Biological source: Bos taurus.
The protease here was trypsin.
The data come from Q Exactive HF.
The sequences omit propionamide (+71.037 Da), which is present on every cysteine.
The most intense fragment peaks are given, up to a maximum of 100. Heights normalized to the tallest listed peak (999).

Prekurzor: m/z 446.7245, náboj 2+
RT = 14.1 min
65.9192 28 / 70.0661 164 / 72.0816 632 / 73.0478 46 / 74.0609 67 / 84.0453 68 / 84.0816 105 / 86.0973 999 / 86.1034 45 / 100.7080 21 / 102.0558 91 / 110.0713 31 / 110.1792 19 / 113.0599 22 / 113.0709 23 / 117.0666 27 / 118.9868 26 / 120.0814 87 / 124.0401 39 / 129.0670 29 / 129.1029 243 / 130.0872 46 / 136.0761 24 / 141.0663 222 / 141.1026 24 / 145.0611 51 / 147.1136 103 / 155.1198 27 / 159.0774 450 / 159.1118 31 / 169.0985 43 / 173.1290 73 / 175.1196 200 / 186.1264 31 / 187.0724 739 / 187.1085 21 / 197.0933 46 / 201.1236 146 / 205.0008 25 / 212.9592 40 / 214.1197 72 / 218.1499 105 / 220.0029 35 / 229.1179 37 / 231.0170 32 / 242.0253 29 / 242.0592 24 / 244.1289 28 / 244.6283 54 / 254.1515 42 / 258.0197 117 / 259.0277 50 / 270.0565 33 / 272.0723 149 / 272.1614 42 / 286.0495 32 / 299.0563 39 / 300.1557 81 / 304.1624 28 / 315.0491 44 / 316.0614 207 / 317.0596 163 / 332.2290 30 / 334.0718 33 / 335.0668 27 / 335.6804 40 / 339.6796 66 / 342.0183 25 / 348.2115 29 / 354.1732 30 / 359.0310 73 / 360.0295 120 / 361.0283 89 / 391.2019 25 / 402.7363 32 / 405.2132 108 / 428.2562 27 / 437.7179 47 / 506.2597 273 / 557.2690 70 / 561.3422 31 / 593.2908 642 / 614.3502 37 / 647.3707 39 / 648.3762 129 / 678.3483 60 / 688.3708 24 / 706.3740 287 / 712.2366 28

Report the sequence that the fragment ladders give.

The 2+ precursor ion, m/z 446.7245, has neutral mass 891.434 Da.

y series (read from the C-terminus; start 19.018, water plus a proton):
y1 175.1196: +156.1018 = R
y2 304.1624: +129.0428 = E
y3 405.2132: +101.0508 = T
y4 506.2597: +101.0465 = T
y5 593.2908: +87.0311 = S
y6 706.3740: +113.0832 = L/I
Whole peptide (MH+) minus the last y ion: 186.07 = a gap that fits W, or A + D, or E + G (order open)

Reading the b ions from the N-terminus, with a proton (1.007) as the start:
b 187.0724: +186.0651 = a gap that fits W, or A + D, or E + G (order open)
b 300.1557: +113.0833 = L/I

Putting the steps together: [186.0651]LSTTER. This is not a full sequence. Leu and Ile weigh the same, so both are written L.

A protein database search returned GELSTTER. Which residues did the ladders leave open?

GE accounts for the 186.0651 gap (calc. 186.064).
Its calculated mass is 891.430 Da, and the precursor gives 891.434.

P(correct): 90%
Annotated peaks:
y1: 175.12
y2: 304.16
y3: 405.21
y4: 506.26
y5: 593.29
y6: 706.37
b2: 187.07
b3: 300.16
y4-H2O^2: 244.63
y6-H2O: 688.37
a2: 159.08
a3: 272.16
prec-H2O^2: 437.72
internal-LS-CO: 173.13
internal-LS: 201.12
T immonium: 74.06
E-H2O immonium: 84.05
L/I immonium: 86.10
E immonium: 102.06